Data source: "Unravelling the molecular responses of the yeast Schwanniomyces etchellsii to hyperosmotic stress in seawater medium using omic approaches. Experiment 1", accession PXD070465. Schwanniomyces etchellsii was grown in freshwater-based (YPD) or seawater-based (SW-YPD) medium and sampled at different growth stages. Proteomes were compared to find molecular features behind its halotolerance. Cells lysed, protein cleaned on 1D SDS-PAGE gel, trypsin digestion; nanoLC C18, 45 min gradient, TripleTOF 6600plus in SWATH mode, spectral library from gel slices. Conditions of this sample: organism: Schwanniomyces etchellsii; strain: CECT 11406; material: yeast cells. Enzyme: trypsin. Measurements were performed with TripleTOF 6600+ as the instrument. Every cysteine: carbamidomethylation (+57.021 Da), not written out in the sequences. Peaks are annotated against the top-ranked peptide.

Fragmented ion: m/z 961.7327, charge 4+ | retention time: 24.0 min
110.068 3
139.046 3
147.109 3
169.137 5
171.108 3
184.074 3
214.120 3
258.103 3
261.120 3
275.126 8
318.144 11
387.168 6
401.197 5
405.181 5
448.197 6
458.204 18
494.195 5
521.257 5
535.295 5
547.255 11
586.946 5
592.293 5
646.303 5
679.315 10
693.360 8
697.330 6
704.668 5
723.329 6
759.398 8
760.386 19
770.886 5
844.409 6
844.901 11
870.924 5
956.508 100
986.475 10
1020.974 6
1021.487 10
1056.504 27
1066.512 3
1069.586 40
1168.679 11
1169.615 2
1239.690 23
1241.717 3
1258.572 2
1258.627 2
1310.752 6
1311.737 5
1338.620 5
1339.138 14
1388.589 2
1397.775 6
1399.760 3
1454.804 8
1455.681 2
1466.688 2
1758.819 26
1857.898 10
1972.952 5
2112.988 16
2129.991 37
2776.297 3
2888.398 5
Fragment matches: 760.386 -> y6, 956.508 -> y8 +PV, 1069.586 -> y9 +I, 535.295 -> y9++, 1168.679 -> y10 +V, 1239.690 -> y11 +A, 1310.752 -> y12 +A, 1397.775 -> y13 +S, 1454.804 -> y14 +G, 275.126 -> b2 +HH, 521.257 -> b4 +FV, 592.293 -> b5 +A, 693.360 -> b6 +T, 723.329 -> b13++, 844.409 -> b15++ +IE, 1758.819 -> b16 +A, 586.946 -> b16+++, 1857.898 -> b17 +V, 986.475 -> b18++ +N, 2129.991 -> b20 +SA, 1338.620 -> b26++, 2888.398 -> b28 +VI, 870.924 -> b16-H2O++, 1020.974 -> b19-H2O++, 1021.487 -> b19-NH3++, 2112.988 -> b20-NH3, 1056.504 -> b20-H2O++, 1258.572 -> b24-H2O++, 214.120 -> int(VN), 318.144 -> int(PYG), 547.255 -> int(PYGSAA), 110.068 -> imm. H
Matches:
* HHFVATPHSTNESIEAVNSAPYGSAAVIPVSYSYIK: 0.99
Mods: none
Cleavages seen: 18 of 35
Stretches of unproven order: F3-V4, P7-S13, I14-E15, S19-A20, P21-Y22, P29-V30, S31-K36